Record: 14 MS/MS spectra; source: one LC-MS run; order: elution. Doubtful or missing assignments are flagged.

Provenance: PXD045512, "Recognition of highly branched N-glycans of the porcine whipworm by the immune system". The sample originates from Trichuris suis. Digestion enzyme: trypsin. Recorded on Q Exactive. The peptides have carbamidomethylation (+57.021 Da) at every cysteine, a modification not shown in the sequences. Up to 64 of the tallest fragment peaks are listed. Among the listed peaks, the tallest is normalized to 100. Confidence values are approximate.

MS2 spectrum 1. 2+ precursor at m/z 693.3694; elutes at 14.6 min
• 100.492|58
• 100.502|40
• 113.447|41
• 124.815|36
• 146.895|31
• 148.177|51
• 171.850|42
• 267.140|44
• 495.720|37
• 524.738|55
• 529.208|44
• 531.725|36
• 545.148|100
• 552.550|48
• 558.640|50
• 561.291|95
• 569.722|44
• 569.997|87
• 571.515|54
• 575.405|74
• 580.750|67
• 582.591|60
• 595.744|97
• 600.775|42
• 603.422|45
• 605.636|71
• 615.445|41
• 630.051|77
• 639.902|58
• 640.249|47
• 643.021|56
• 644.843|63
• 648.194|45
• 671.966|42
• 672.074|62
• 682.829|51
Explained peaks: -
Putative IDs: not identified

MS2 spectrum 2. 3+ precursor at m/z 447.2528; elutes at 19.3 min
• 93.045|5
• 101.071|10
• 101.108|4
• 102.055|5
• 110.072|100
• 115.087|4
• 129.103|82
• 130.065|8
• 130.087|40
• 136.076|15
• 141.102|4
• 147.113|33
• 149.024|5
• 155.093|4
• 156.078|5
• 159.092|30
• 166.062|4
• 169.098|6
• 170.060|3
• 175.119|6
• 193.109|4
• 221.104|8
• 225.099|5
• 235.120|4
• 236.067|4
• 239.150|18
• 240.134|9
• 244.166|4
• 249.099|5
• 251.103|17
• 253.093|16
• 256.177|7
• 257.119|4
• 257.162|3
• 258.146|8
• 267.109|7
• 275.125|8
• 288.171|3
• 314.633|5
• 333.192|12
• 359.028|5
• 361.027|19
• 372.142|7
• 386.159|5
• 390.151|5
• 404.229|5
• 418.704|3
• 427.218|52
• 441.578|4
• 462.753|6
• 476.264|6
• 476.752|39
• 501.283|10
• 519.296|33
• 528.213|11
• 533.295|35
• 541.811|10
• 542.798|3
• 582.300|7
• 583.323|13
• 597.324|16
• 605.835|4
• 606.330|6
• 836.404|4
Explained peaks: 101.071 = immonium Q, 101.108 = immonium K, 129.103 = y1-H2O, 130.087 = y1-NH3, 147.113 = y1, 239.150 = b2-NH3, 244.166 = y4++, 256.177 = b2, 257.162 = y2-H2O, 258.146 = y2-NH3, 418.704 = b7-NH3++, 427.218 = b7++, 441.578 = prec-NH3+++, 476.752 = b8++, 533.295 = b9++, 582.300 = b5, 597.324 = b10++, 836.404 = b7-NH3
Putative IDs:
  VRPNDRDVIQK | probable, 95%
Bond coverage: 6 of 10 | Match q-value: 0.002

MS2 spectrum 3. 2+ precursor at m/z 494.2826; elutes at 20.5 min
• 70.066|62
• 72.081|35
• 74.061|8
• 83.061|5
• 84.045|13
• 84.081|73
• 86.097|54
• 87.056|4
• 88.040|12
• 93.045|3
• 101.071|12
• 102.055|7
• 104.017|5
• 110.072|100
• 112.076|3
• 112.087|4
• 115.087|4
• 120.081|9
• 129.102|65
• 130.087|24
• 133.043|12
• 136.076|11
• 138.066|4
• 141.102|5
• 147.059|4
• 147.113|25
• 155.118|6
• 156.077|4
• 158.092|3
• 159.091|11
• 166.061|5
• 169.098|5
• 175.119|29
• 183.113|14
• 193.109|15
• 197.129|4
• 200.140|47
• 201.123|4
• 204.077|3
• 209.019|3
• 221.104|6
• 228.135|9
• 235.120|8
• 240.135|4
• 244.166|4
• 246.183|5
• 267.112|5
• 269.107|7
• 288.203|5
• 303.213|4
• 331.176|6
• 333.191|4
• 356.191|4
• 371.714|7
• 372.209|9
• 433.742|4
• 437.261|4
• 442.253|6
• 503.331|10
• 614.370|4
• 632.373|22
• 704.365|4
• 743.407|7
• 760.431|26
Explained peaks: 84.045 = immonium E-H2O, 84.081 = immonium K-NH3, 86.097 = immonium L/I, 87.056 = a1, 101.071 = immonium Q, 102.055 = immonium E, 112.087 = immonium R-NH3, 158.092 = y1-NH3, 175.119 = y1, 200.140 = a2, 228.135 = b2, 303.213 = y2, 356.191 = b3, 371.714 = y6-H2O++, 372.209 = y6-NH3++, 437.261 = y7++, 503.331 = y4, 632.373 = y5, 743.407 = y6-NH3, 760.431 = y6
Putative IDs:
  NLQESLKR | probable, 90%
Bond coverage: 6 of 7 | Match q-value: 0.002

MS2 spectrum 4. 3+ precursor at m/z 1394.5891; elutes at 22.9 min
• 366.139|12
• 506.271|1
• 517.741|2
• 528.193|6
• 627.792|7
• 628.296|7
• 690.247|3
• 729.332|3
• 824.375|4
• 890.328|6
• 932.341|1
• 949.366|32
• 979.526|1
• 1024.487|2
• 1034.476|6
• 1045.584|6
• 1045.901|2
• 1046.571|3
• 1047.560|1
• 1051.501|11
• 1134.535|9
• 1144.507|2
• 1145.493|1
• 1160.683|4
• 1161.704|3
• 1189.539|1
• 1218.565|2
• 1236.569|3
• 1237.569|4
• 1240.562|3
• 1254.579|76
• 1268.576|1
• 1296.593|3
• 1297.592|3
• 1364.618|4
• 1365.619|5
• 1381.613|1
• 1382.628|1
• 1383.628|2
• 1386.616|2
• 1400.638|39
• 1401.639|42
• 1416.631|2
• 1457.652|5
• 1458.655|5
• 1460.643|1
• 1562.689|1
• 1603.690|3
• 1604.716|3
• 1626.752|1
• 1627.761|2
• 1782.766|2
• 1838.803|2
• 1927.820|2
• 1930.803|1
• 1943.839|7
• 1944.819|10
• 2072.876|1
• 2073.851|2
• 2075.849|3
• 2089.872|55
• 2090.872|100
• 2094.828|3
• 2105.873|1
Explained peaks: -
Putative IDs: not identified

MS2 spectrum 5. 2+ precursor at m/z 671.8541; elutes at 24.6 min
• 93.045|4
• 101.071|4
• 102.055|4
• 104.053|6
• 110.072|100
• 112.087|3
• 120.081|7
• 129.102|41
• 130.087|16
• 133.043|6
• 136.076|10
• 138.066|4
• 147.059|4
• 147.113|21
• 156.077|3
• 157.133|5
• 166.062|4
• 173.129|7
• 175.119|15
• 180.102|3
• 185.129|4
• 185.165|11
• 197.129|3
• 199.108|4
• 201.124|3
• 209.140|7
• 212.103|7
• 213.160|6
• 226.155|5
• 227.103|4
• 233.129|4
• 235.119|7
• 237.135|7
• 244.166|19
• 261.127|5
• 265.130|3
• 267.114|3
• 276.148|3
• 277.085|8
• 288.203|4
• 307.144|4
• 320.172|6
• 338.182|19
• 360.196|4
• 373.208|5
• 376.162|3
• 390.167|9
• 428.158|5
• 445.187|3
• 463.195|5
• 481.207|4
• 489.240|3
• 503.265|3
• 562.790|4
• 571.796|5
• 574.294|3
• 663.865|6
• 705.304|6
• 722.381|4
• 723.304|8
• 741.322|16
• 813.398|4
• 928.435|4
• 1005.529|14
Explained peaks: 102.055 = immonium E, 110.072 = immonium H, 120.081 = immonium F, 129.102 = y1-H2O, 130.087 = y1-NH3, 147.113 = y1, 173.129 = a2, 199.108 = internal TP, 201.124 = b2, 209.140 = internal VH-CO, 226.155 = y2-H2O, 227.103 = internal PE, 235.119 = internal HP, 237.135 = internal VH, 244.166 = y2, 320.172 = b3-H2O, 338.182 = b3, 503.265 = y9++, 562.790 = y10-H2O++, 571.796 = y10++, 1005.529 = y9
Putative IDs:
  TVHPETFVSTPK | possible, 50%
  other | possible, 50%

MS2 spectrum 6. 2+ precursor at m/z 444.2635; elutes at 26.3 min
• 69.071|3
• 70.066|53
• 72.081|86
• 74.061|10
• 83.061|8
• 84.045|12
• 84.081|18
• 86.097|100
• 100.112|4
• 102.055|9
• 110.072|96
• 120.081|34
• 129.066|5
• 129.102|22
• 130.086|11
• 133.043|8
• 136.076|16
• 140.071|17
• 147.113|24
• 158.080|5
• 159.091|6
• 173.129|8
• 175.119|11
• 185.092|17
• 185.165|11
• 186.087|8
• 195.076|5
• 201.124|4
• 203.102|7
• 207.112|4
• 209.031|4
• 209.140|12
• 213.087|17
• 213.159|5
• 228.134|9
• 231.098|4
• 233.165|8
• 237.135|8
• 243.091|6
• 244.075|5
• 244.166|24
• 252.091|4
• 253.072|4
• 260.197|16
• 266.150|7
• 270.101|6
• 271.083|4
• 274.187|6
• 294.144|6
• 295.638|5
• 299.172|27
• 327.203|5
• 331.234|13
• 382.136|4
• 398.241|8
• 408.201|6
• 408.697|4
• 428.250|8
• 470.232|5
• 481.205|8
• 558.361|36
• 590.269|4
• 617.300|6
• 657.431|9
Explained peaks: 72.081 = immonium V, 74.061 = immonium T, 84.045 = immonium E-H2O, 84.081 = immonium K-NH3, 86.097 = immonium L/I, 102.055 = a1, 129.102 = y1-H2O, 130.086 = y1-NH3, 147.113 = y1, 203.102 = a2, 213.087 = b2-H2O, 231.098 = b2, 260.197 = y2, 299.172 = internal INA, 327.203 = internal VIN, 331.234 = y3, 398.241 = internal VINA, 428.250 = y4-NH3, 558.361 = y5, 657.431 = y6
Putative IDs:
  ETVINALK | likely, 75%
  other | unlikely, 25%

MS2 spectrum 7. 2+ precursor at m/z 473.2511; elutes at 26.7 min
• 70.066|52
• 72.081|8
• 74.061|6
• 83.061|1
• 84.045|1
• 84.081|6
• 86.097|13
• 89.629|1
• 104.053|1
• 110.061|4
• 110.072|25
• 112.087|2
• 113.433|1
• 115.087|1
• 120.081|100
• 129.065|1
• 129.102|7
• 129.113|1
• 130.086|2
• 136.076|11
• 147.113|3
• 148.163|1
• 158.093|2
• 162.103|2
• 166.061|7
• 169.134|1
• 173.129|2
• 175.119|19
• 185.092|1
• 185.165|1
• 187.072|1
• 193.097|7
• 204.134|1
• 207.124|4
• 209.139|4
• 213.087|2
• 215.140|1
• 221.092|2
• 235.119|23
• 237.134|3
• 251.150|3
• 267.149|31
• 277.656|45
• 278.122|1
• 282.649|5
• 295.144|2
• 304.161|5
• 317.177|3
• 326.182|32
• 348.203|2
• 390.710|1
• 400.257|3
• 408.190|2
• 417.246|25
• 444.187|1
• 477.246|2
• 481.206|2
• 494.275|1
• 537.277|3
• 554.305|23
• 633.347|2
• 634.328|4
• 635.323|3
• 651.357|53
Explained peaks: 70.066 = immonium P, 84.045 = immonium E-H2O, 86.097 = immonium L/I, 110.072 = immonium H, 112.087 = immonium R-NH3, 120.081 = immonium F, 129.113 = immonium R, 158.093 = y1-NH3, 175.119 = y1, 207.124 = internal PH-CO, 235.119 = internal PH, 251.150 = internal HL, 267.149 = a2, 277.656 = y4++, 295.144 = b2, 304.161 = y2, 317.177 = y5-H2O++, 326.182 = y5++, 348.203 = internal PHL, 390.710 = y6-H2O++, 417.246 = y3, 477.246 = internal PHLE, 537.277 = y4-NH3, 554.305 = y4, 633.347 = y5-H2O, 634.328 = y5-NH3, 651.357 = y5
Putative IDs:
  FFPHLER | probable, 85%
  other | unlikely, 15%
Bond coverage: 5 of 6 | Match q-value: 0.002

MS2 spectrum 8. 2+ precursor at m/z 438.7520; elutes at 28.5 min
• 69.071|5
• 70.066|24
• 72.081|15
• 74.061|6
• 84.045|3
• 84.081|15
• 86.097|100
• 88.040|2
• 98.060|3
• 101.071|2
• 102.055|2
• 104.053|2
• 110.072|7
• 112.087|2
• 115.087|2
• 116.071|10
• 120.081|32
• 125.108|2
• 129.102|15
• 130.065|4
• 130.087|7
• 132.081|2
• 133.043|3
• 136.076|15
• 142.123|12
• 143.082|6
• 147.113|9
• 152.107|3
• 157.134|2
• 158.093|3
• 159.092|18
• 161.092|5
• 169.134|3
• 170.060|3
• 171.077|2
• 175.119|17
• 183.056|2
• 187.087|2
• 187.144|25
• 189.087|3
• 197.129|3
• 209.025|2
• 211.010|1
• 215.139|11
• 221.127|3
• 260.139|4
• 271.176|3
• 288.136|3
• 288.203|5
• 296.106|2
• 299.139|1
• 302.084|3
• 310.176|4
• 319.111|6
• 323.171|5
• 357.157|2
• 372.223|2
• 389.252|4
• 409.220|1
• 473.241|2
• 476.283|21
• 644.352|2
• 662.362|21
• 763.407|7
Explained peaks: 74.061 = immonium T, 86.097 = immonium L/I, 112.087 = immonium R-NH3, 158.093 = y1-NH3, 159.092 = immonium W, 161.092 = internal ST-CO, 171.077 = internal ST-H2O, 175.119 = y1, 187.144 = a2, 189.087 = internal ST, 197.129 = b2-H2O, 215.139 = b2, 260.139 = internal TW-CO, 271.176 = y2-NH3, 288.136 = internal TW, 288.203 = y2, 323.171 = y5-NH3++, 372.223 = y3-NH3, 389.252 = y3, 476.283 = y4, 644.352 = y5-H2O, 662.362 = y5, 763.407 = y6
Putative IDs:
  ITWSTIR | confident, 98%
Bond coverage: 6 of 6 | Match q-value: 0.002

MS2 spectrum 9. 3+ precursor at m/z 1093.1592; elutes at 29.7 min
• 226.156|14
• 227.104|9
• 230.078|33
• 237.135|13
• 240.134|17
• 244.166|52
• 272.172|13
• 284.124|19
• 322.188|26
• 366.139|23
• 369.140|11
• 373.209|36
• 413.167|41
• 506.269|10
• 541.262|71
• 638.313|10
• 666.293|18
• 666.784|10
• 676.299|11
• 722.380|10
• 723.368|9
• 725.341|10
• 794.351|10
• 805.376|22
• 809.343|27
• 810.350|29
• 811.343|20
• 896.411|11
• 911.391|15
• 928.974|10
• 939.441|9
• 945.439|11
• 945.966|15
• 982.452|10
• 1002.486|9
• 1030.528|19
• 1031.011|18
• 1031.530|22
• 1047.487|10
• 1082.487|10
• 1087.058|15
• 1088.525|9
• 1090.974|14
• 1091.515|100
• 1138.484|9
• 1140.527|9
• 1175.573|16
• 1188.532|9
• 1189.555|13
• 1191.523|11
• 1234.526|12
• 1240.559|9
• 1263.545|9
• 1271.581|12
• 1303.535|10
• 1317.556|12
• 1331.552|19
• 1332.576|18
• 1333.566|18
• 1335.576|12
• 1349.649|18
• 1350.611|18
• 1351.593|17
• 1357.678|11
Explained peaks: -
Putative IDs: no reliable match

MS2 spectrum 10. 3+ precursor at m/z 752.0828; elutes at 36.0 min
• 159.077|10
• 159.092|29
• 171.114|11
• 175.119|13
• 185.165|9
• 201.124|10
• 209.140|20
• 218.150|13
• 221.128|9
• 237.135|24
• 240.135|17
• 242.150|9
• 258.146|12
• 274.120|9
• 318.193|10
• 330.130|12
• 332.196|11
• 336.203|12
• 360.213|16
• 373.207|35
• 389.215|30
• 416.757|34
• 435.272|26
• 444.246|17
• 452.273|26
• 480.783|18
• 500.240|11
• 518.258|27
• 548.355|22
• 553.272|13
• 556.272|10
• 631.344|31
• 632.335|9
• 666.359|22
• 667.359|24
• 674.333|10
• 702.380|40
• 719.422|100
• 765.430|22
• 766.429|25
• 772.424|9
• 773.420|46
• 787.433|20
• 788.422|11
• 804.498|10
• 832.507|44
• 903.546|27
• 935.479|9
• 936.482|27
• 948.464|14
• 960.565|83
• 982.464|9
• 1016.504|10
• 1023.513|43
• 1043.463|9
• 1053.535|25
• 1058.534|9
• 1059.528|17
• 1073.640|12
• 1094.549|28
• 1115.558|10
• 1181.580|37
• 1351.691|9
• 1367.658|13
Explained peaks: 159.077 = internal SA, 171.114 = internal IG, 201.124 = y2-NH3, 209.140 = a2, 218.150 = y2, 237.135 = b2, 240.135 = internal GLS-H2O, 242.150 = internal LQ, 258.146 = internal GLS, 318.193 = b3-H2O, 332.196 = y3, 336.203 = b3, 360.213 = b8++, 389.215 = y4, 416.757 = b9++, 435.272 = b4, 452.273 = b10++, 480.783 = b11++, 500.240 = y5-NH3, 548.355 = b5, 702.380 = y15-H2O++, 719.422 = b8, 772.424 = y8, 787.433 = y17-H2O++, 832.507 = b9, 903.546 = b10, 935.479 = y9, 936.482 = y9 iso1, 960.565 = b11, 1073.640 = b12
Putative IDs:
  HVVVIGGGLAGLSASYAALQGNAK via the M+1 peak | probable, 90%
Bond coverage: 14 of 23
Probable second peptide in the scan: HNSTLLVVDDVGDVLTEAPEK (3+), giving 373.207 = y3, 444.246 = y4, 553.272 = b5, 666.359 = b6, 674.333 = y6, 765.430 = b7, 1058.534 = y10, 1094.549 = b10

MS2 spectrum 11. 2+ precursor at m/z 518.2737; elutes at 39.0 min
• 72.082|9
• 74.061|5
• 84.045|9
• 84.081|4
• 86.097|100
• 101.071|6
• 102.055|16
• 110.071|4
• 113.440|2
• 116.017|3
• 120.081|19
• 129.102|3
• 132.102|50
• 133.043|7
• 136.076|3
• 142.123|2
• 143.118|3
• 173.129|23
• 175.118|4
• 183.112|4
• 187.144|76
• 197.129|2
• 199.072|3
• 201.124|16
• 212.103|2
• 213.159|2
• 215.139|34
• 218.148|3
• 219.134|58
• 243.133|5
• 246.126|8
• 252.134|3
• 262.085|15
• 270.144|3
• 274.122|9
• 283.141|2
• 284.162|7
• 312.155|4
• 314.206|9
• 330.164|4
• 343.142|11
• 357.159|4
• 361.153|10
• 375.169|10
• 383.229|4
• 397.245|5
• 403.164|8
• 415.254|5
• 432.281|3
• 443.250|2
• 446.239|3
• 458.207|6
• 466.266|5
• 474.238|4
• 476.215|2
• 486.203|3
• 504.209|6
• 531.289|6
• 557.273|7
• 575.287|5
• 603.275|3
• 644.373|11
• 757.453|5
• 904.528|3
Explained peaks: 72.082 = immonium V, 74.061 = a1, 84.045 = immonium E-H2O, 86.097 = immonium L/I, 102.055 = immonium E, 132.102 = y1, 133.043 = immonium C(cam), 187.144 = a2, 197.129 = b2-H2O, 201.124 = y2-H2O, 213.159 = internal IV, 215.139 = b2, 219.134 = y2, 243.133 = internal LE, 246.126 = internal CL-CO, 262.085 = internal TC, 274.122 = internal CL, 314.206 = b3, 330.164 = y3-H2O, 343.142 = internal VTC-H2O, 357.159 = internal TCL-H2O, 361.153 = internal VTC, 375.169 = internal TCL, 397.245 = b4-H2O, 403.164 = internal CLE, 415.254 = b4, 443.250 = y4-H2O, 474.238 = internal IVTC, 504.209 = internal TCLE, 557.273 = b5-H2O, 575.287 = b5, 603.275 = y5-H2O
Putative IDs:
  TIVTCLESL | probable, 95%
Bond coverage: 6 of 8 | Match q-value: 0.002
Probable second peptide in the scan: NPAPGTIFLLENLR (3+), giving 175.118 = y1, 212.103 = b2, 283.141 = b3, 531.289 = y4, 644.373 = y5, 757.453 = y6, 904.528 = y7

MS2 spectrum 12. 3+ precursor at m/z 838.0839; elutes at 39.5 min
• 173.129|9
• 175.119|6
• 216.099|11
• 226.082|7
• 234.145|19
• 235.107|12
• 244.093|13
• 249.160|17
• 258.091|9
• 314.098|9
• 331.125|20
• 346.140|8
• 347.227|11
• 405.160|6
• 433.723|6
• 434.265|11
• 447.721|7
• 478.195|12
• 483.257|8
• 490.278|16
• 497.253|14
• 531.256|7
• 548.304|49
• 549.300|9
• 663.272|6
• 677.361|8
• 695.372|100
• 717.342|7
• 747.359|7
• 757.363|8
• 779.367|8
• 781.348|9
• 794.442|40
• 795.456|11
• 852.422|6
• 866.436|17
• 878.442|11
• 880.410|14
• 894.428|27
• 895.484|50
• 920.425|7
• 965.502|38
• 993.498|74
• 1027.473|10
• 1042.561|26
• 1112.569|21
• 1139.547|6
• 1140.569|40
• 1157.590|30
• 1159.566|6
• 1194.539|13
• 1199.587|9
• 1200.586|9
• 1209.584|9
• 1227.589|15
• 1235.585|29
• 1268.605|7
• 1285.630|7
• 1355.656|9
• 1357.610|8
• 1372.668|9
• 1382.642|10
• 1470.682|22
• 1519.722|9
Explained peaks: -
Putative IDs: no peptide assigned

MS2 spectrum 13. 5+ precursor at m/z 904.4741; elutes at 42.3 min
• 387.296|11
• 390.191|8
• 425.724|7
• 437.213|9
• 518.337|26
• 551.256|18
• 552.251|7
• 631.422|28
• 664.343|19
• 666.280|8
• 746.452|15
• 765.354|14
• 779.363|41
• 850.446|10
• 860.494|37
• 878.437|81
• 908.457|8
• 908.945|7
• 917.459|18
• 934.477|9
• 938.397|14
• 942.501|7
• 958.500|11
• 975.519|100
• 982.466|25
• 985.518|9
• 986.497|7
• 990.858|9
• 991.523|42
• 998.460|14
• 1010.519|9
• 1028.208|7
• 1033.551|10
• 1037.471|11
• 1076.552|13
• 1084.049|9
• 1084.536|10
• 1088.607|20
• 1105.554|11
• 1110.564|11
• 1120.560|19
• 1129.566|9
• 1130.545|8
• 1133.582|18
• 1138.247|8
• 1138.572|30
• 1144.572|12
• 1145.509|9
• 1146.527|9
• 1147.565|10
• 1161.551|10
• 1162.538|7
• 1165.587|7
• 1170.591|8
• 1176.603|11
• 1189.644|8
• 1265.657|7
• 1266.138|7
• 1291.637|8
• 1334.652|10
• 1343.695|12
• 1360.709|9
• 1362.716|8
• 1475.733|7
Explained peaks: -
Putative IDs: none found

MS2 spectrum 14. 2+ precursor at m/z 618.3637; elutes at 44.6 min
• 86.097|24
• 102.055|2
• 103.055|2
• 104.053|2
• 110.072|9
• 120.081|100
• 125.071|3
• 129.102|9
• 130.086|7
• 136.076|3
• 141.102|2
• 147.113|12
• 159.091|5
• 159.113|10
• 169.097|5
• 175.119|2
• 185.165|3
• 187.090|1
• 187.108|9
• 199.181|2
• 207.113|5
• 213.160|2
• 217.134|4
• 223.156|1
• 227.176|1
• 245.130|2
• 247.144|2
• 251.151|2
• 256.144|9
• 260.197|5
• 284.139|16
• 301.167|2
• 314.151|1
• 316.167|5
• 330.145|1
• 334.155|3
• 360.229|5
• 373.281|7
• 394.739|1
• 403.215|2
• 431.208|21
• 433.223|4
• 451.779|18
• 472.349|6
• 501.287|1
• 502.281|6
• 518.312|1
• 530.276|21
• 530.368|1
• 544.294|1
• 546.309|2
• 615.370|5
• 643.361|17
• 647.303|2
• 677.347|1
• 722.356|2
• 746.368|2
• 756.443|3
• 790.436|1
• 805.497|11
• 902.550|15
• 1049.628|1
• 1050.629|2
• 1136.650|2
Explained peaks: 86.097 = immonium L/I, 120.081 = immonium F, 129.102 = y1-H2O, 130.086 = y1-NH3, 147.113 = y1, 159.091 = immonium W, 159.113 = a2, 169.097 = b2-H2O, 185.165 = internal VL-CO, 187.108 = b2, 199.181 = internal LI-CO, 213.160 = internal VL, 217.134 = internal FP-CO, 227.176 = internal LI, 245.130 = internal FP, 247.144 = internal FV, 256.144 = internal PW-CO, 260.197 = y2, 284.139 = internal PW, 316.167 = b3-H2O, 334.155 = internal WF, 360.229 = internal FVL, 373.281 = y3, 394.739 = y6-NH3++, 431.208 = internal FPW, 433.223 = internal WFV, 451.779 = y7++, 472.349 = y4, 530.276 = internal PWFV, 546.309 = internal WFVL, 643.361 = internal PWFVL, 746.368 = b6-H2O, 756.443 = internal PWFVLI, 805.497 = y6, 902.550 = y7, 1049.628 = y8, 1050.629 = y8 iso1, 1136.650 = y9
Putative IDs:
  VSFPWFVLIK | confident, 99%
Bond coverage: 8 of 9 | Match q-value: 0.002